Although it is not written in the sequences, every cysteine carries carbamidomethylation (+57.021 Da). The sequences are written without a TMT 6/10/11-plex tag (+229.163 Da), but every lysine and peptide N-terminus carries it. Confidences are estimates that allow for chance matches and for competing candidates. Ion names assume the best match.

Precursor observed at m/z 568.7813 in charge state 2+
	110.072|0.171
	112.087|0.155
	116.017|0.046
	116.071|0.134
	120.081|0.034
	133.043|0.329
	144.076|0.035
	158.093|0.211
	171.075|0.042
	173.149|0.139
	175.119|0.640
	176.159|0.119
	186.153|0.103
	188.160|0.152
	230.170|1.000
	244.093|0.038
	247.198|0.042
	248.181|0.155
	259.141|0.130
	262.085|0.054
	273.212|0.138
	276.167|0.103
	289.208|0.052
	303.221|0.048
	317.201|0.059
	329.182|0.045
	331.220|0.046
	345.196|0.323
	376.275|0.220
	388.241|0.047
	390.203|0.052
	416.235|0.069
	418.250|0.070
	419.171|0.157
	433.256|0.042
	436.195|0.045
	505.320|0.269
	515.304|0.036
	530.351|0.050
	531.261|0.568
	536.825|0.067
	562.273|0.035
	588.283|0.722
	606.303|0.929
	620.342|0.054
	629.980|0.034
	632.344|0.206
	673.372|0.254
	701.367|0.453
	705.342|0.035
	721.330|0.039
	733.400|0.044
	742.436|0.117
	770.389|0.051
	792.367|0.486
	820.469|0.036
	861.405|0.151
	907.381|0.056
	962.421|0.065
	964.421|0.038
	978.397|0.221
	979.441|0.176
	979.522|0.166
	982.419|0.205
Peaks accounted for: 230.170 -> whole tag; 606.303 -> y5; 588.283 -> b4; 175.119 -> y1; 531.261 -> b3; 792.367 -> y7; 701.367 -> b5; 133.043 -> imm C(cam); 345.196 -> b1; 673.372 -> a5; 158.093 -> y1-NH3; 419.171 -> y3-NH3; 112.087 -> imm R-NH3; 861.405 -> b6; 259.141 -> y2-NH3; 276.167 -> y2; 416.235 -> b2; 317.201 -> a1; 262.085 -> CT internal; 388.241 -> a2; 436.195 -> y3; 721.330 -> y6; 244.093 -> ADG internal
Possible identities: {"DADGLCTR": "confident"}
Chemical formula: C42[13C]4H78N13[15N]O17S; Calculated mass: 1135.5495 Da; Precursor mass error: -1.2 ppm; Matched intensity: 64%; Cleavages seen: 7 of 7; Organism: Homo sapiens; Cleavage: one end was not made by the enzyme; Residues the ladder does not order: none

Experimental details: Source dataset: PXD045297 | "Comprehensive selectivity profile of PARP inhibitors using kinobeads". Sample source (organism): Homo sapiens. Sample conditions: material: lysate mix of HEK293, K-562, HepG2 cells and placenta; method: kinobeads pull-down, TMT labelled. The peptides come from proteins digested with trypsin.